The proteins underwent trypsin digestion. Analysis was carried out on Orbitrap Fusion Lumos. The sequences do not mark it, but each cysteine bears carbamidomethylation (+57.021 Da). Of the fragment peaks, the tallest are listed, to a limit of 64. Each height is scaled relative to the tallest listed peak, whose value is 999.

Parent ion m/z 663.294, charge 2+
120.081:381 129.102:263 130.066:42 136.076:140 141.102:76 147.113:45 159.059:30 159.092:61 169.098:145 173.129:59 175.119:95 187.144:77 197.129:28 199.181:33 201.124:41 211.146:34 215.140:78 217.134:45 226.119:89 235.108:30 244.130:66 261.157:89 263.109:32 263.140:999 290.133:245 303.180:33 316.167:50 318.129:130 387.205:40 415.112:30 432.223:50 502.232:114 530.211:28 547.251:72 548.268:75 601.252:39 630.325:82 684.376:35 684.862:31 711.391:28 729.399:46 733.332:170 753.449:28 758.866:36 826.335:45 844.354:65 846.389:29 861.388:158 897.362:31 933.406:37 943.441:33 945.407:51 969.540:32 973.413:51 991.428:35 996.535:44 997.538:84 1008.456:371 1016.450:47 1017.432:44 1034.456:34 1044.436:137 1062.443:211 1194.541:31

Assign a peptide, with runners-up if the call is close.
MWFQWDEQR [99%]

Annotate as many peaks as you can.
imm(F) at 120.081, imm(W) at 159.092, y1+ at 175.119, a2+ at 290.133, y2+ at 303.180, b2+ at 318.129, y3+ at 432.223, y4+ at 547.251, y5+ at 733.332, y6+ at 861.388, y7-NH3+ at 991.428, y7+ at 1008.456, y8+ at 1194.541